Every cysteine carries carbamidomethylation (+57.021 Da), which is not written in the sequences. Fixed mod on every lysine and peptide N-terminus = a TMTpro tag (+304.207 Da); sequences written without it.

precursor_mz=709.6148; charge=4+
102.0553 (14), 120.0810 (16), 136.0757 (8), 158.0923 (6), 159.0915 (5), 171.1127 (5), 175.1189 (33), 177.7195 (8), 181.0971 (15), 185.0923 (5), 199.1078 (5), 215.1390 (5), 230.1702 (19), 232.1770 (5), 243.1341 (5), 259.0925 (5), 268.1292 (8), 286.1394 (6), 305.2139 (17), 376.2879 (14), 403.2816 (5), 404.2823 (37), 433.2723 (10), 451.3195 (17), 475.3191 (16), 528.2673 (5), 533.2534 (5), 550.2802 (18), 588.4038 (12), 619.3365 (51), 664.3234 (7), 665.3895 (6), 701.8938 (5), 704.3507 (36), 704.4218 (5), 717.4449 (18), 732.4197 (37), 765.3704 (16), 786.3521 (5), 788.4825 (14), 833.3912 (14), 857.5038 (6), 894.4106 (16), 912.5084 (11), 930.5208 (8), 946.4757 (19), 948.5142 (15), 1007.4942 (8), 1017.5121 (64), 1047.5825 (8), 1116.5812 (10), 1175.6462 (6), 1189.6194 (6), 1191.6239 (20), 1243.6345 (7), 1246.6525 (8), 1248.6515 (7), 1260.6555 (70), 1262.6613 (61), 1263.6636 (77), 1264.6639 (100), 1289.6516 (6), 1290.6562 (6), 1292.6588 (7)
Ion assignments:
175.1189  y1
550.2802  y4
664.3234  y5
765.3704  y6
894.4106  y7
1007.4942  y8
433.2723  b1
619.3365  b3
732.4197  b4
930.5208  b6
158.0923  y1-17
533.2534  y4-17
912.5084  b6-18
704.4218  a4
268.1292  internal PST-18
286.1394  internal PST
528.2673  internal PSTLE
102.0553  immonium E
120.0810  immonium F
305.2139  cleaved tag
Peptide candidates:
* QADLPTIPSTLEEELETNPFMR 0.90
Molecular formula: C118[13C]7H200N28[15N]2O42S; Monoisotopic mass: 2834.4333 Da; Precursor error: -1.1 ppm; Explained intensity: 27%; Bond coverage: 10 of 21; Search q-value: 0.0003; Neutral mass: 2834.430 Da

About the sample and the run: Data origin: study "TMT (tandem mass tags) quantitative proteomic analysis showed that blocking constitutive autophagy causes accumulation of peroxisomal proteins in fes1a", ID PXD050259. The sample under study is from Arabidopsis thaliana. Experimental condition: material: seedlings; medium: MS solid medium. Proteins were subjected to digestion with trypsin. These are HCD spectra acquired on Q Exactive HF.